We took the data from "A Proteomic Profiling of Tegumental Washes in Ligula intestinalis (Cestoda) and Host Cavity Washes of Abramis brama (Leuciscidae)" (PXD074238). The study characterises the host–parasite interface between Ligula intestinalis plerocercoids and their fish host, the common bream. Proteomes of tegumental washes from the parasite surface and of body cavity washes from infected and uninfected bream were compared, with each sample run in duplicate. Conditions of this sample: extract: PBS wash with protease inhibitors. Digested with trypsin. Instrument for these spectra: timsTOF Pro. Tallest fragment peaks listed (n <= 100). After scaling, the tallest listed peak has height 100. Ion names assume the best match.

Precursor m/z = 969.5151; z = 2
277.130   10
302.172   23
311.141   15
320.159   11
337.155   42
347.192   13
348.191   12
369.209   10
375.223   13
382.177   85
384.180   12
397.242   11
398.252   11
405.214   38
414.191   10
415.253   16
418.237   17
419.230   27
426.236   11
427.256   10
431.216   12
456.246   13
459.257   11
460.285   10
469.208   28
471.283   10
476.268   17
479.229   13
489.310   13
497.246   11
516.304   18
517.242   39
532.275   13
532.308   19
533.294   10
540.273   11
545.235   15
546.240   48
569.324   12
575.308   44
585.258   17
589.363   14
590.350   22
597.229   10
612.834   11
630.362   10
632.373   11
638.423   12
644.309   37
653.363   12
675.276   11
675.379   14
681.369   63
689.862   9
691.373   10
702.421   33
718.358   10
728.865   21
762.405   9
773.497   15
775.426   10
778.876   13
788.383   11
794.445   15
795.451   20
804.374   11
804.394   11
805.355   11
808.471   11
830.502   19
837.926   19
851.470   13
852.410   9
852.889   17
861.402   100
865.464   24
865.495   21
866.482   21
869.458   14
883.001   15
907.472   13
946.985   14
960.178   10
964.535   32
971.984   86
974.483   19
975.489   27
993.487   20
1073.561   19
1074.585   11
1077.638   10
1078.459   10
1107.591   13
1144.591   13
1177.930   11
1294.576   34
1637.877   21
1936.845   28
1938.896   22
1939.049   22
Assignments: 418.237 = y(4)+, 532.275 = y(5)+ +N, 804.394 = y(8)+ +GNT, 861.402 = y(9)+ +G, 974.483 = y(10)+ +L, 1073.561 = y(11)+ +V, 1144.591 = y(12)+ +A, 405.214 = b(4)+, 681.369 = b(6)+ +YL, 794.445 = b(7)+ +L, 865.495 = b(8)+ +A, 964.535 = b(9)+ +V, 1077.638 = b(10)+ +L, 479.229 = y(10)-NH3++, 653.363 = a(6)+
Plausible peptides:
#1 YVAAYLLAVLGGNTNP(ox)SAK | very low